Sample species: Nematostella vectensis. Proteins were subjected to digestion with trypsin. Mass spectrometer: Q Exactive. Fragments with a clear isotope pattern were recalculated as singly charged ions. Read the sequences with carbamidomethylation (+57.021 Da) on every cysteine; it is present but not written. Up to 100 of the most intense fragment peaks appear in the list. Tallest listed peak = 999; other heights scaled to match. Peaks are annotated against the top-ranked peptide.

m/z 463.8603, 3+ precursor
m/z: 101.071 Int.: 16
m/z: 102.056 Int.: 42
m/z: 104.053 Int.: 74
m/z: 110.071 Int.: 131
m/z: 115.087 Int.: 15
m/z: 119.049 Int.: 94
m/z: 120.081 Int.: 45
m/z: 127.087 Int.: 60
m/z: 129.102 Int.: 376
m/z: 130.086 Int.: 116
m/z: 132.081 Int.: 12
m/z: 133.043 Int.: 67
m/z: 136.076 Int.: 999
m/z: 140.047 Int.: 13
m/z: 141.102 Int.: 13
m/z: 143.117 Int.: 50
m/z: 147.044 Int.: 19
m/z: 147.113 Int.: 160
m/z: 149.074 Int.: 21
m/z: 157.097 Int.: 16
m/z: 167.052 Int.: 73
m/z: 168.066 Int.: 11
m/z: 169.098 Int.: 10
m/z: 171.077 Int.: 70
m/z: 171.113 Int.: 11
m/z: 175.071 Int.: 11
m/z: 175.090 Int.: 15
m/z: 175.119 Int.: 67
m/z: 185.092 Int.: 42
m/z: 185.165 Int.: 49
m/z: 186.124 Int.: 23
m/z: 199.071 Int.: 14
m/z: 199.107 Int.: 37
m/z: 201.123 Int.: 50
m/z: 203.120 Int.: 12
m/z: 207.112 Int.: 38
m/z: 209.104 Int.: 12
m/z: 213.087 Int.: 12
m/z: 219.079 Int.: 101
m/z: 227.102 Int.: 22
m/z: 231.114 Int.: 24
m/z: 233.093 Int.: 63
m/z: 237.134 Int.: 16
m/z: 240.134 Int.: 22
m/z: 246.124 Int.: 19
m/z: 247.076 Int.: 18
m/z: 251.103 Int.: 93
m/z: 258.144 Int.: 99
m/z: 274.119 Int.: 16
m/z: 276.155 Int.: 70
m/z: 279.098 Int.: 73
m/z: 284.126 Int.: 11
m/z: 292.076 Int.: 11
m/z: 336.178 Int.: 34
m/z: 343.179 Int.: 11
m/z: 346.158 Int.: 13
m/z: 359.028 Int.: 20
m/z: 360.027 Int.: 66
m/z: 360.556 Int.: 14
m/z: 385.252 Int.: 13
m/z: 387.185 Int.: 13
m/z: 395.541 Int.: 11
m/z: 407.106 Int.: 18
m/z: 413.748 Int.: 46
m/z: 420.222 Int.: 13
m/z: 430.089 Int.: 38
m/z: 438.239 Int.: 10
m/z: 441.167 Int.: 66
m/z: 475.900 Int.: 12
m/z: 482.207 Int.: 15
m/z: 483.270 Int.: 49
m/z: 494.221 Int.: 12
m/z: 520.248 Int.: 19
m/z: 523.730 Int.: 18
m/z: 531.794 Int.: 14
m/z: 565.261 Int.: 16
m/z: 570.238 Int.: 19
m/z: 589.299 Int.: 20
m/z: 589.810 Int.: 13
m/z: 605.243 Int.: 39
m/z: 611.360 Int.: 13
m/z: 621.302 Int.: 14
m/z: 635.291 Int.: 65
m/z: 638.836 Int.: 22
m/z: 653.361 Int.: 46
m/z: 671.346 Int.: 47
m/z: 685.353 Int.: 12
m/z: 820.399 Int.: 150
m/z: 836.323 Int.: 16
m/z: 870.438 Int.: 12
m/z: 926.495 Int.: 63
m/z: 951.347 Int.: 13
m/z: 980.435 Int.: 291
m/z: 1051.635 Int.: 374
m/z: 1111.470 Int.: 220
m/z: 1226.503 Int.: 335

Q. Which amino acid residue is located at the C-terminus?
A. The residue is lysine (K).

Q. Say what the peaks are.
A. 102.06 (imm. E) | 104.05 (imm. M) | 129.10 (y1-H2O) | 130.09 (y1-NH3) | 133.04 (imm. C(cam)) | 136.08 (imm. Y) | 147.11 (y1) | 186.12 (int. GK) | 219.08 (int. DM-CO) | 247.08 (int. DM) | 251.10 (a2) | 258.14 (y2-H2O) | 276.16 (y2) | 279.10 (b2) | 292.08 (int. MC) | 387.19 (y3-H2O) | 407.11 (int. DMC) | 482.21 (y8-NH3^2+) | 605.24 (y10-NH3^2+) | 635.29 (y5) | 820.40 (y7) | 980.44 (y8) | 1111.47 (y9) | 1226.50 (y10)

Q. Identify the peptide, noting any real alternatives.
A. YDMCGKTEEEK
Chance of being right: 0.99
Not ruled out: none close

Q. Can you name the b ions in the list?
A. b2.

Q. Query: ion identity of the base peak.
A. Peak at m/z 136.076, assigned imm. Y: the immonium ion of tyrosine.